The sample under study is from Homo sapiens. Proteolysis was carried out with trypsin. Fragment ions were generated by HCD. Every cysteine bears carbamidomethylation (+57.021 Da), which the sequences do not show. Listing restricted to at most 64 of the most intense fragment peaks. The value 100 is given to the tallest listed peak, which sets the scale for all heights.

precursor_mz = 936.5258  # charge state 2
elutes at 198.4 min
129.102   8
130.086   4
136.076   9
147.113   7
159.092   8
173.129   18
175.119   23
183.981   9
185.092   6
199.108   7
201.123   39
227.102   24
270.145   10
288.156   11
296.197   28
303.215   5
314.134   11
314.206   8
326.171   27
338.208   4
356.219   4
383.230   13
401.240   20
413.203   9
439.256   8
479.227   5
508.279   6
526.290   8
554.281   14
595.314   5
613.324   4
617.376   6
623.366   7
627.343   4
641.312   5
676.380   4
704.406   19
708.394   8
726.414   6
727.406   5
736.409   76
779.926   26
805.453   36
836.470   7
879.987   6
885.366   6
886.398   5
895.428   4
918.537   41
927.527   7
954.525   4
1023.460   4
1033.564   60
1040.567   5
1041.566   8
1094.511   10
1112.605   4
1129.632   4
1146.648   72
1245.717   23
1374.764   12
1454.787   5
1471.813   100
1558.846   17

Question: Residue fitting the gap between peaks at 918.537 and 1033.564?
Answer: The residue mass of aspartate (D) is 115.027, which matches the gap of 115.027.

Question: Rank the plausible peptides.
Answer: LSLSPEVLDLTSNSLKR (very high)

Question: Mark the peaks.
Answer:
mz,ion
1471.81,y13
736.41,y13(2+)
1146.65,y10
1033.56,y9
918.54,y8
201.12,b2
805.45,y7
296.20,b3-H2O
326.17,internal PEV
779.93,y14(2+)
227.10,internal PE
175.12,y1
1245.72,y11
401.24,b4
704.41,y6
173.13,a2
1558.85,y14
554.28,internal PEVLD
383.23,b4-H2O
1374.76,y12
288.16,internal SLS
314.13,internal SPE
270.15,internal SLS-H2O
413.20,internal SPEV
708.39,b7-H2O
314.21,b3
439.26,internal PEVL
623.37,y11(2+)
927.53,p-H2O(2+)
199.11,internal PE-CO
836.47,y15(2+)
185.09,internal SP
879.99,y16(2+)
617.38,y5
508.28,y9-H2O(2+)
1454.79,y13-NH3
727.41,y13-H2O(2+)
303.22,y2
1129.63,y10-NH3

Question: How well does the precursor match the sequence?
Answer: Expected m/z 936.5255; deviation +0.3 ppm.

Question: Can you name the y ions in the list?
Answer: y1, y2, y5, y6, y7, y8, y9, y10, y11, y12, y13, y14, y15 and y16.